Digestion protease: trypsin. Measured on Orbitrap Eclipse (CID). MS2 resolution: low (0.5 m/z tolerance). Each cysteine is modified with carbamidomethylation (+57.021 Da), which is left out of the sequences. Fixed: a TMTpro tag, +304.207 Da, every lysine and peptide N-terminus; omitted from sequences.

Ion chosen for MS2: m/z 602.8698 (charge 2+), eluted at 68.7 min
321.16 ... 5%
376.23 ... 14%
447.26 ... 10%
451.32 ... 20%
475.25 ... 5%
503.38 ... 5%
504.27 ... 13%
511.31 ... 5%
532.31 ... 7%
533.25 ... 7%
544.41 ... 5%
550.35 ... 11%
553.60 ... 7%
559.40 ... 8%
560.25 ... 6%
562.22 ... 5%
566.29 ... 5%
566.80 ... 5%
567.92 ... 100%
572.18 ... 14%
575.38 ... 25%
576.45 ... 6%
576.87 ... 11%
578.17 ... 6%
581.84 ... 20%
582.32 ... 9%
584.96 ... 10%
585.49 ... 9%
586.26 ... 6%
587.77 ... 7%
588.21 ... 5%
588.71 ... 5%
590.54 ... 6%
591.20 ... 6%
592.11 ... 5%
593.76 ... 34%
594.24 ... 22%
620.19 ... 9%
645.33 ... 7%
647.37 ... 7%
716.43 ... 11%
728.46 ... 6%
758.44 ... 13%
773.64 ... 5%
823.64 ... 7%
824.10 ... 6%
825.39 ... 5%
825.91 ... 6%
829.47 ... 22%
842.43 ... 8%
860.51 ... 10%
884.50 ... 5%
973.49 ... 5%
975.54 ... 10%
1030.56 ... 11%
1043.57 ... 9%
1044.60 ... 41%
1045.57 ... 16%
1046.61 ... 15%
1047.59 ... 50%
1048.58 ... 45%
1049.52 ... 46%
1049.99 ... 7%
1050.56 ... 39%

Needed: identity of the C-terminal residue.
The residue is arginine (R).

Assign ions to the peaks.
{"y8": 758.44, "y9 +A": 829.47, "b1 +A": 376.23, "b2 +A": 447.26, "b3 +G": 504.27, "b5 +VL": 716.43, "b7 +GS": 860.51, "b8 +L": 973.49, "b9 +G": 1030.56, "b7-H2O": 842.43, "a4": 575.38, "prec-H2O++": 593.76}

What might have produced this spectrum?
AAGVLGSLGR (0.99)